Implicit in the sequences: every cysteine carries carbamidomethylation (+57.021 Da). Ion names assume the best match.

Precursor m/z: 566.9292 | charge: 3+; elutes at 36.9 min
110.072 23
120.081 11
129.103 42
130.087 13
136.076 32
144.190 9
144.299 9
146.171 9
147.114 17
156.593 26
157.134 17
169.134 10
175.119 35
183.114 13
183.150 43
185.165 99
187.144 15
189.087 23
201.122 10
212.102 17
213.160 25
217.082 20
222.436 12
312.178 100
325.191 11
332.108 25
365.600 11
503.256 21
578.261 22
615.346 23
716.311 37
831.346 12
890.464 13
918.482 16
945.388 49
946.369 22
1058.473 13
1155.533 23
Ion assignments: 175.119 y1+ | 312.178 y2+ | 156.593 y2++ | 716.311 y5+ | 831.346 y6+ | 945.388 y7+ | 1058.473 y8+ | 1155.533 y9+ | 578.261 y9++ | 213.160 b2+ | 185.165 a2+ | 189.087 int SE-CO | 217.082 int SE | 332.108 int SED | 110.072 imm(H)
First choice: LVSEDPINDGEW[+31.9898]HR [85%]
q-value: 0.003
Protein match: Basement membrane-specific heparan sulfate proteoglycan core protein (HSPG2, P98160)
Observed mass: 1697.766 Da

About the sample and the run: The material is from Homo sapiens. Protease: trypsin. Fragmented by HCD.